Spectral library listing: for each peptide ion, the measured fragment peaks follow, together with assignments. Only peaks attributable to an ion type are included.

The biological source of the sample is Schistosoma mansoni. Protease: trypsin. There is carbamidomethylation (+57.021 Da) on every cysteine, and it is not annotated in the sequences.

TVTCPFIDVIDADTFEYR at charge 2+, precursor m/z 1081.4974
173.13 80 a2
175.12 90 y1
183.11 28 b2-H2O
201.12 81 b2
715.34 65 y5
901.40 59 y7
1129.51 26 y9
1228.59 26 y10
1343.61 39 y11
1700.81 100 y14
Confidence in the match: probable

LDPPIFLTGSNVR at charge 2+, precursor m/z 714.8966
120.08 69 imm. F
175.12 55 y1
183.15 49 int PI-CO
187.14 13 int LT-CO
195.11 11 int PP
197.13 9 int LT-H2O
201.12 38 a2
211.14 31 int PI
215.14 16 int LT
229.12 27 b2
233.16 10 int IF-CO
257.16 7 y2-NH3
261.16 8 int IF
274.19 22 y2
308.20 15 int PPI
358.21 18 int PIF
455.26 10 int PPIF
532.28 32 y5
633.33 71 y6
746.41 52 y7
893.48 100 y8
1006.57 33 y9
1103.62 98 y10
Confidence in the match: confident